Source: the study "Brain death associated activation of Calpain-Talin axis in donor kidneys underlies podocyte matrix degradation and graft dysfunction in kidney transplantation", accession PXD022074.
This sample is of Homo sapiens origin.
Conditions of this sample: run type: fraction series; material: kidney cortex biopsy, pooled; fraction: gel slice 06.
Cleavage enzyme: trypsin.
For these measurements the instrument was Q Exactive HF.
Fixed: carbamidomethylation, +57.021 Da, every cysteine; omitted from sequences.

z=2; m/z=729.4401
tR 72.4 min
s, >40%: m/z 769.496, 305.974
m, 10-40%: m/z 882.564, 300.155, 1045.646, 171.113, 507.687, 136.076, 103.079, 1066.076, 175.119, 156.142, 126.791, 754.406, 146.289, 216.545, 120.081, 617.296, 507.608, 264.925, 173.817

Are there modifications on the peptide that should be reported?
No.

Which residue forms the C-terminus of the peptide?
It is arginine (R).

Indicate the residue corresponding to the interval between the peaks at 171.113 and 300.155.
It works out to 129.042, which fits glutamate (E) (residue mass 129.043).

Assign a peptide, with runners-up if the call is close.
VAELYLPLLSIAR
P(correct): 0.99

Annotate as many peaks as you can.
- y1, 175.119
- y7, 769.496
- y8, 882.564
- y9, 1045.646
- b2, 171.113
- b3, 300.155
- Imm-Y, 136.076

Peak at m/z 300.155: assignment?
The peak at m/z 300.155 comes from b3, that is, the first 3 residues (VAE), charge 1+.

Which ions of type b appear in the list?
b2 and b3.

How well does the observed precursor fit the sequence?
The expected m/z is 729.4400, making the error +0.2 ppm.

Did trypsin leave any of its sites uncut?
No missed sites.